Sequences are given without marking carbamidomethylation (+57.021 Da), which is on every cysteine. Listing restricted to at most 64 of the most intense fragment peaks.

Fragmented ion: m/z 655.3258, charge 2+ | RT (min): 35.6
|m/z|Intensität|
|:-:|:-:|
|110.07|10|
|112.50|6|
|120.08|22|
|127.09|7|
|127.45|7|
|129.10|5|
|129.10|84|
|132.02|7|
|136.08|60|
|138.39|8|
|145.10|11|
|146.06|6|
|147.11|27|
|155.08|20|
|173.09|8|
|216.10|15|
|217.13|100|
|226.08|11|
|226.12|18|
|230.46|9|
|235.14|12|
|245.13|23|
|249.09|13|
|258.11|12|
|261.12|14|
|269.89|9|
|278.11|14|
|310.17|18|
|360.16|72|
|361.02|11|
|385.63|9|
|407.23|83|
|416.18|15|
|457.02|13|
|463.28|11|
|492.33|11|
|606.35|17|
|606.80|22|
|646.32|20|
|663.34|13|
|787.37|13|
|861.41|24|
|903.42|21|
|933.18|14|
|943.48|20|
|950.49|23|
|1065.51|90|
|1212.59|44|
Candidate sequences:
1. PFDSQEAKPYK | near certain
Formula: C60H88N14O19; Matched intensity: 71%; Backbone bonds with an ion: 7 of 10; From protein: COP9 signalosome complex subunit 2 (COPS2, P61201); Position in protein: 293-303; Organism: Homo sapiens; Residues whose order the peaks leave open: S4-E6, A7-K8
What each peak is:
mz,ion
147.11,y1
310.17,y2
407.23,y3
606.35,y5
950.49,y8
1065.51,y9
1212.59,y10
606.80,y10++
245.13,b2
360.16,b3
903.42,b8
129.10,y1-H2O
217.13,a2
646.32,precursor-H2O++
216.10,int(SQ)
258.11,int(QE)
261.12,int(PY)
416.18,int(SQEA)
120.08,immonium F
136.08,immonium Y

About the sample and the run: Sample source (organism): Homo sapiens. Fragmentation | HCD.